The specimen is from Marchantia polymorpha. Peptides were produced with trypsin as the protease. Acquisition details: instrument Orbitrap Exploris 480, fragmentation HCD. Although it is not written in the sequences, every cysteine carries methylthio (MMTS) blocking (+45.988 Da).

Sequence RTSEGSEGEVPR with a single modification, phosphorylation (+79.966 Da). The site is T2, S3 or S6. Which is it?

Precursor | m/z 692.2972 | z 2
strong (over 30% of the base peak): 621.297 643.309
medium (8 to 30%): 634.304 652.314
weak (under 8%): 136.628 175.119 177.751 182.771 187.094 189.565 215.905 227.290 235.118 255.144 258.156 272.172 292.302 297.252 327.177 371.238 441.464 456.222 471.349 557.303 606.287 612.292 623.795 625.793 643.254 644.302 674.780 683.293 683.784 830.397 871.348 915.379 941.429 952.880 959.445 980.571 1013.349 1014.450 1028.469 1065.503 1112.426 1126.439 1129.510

Ion evidence (b2 at 258.156 and y10 at 1126.439) fits S3, not T2. A fit to y8 at 830.397 and y9 at 959.445 is obtained with S3 and not with S6. The site is S3, and the peptide is written RTS[+79.9663]EGSEGEVPR.

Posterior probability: 99%
Interpreted peaks: parent-H3PO4++ 643.309 | y3 371.238 | y2-NH3 255.144 | y2 272.172 | y1 175.119 | b9-H3PO4 915.379 | y9 959.445 | y8 830.397 | b3-H3PO4 327.177 | parent-NH3++ 683.784 | y5 557.303 | b2 258.156 | b10-H3PO4 1014.450 | y11-H3PO4 1129.510 | y10-H3PO4 1028.469 | parent-H2O++ 683.293 | b4-H3PO4 456.222 | b10 1112.426 | b9 1013.349 | y10 1126.439 | y9-H2O 941.429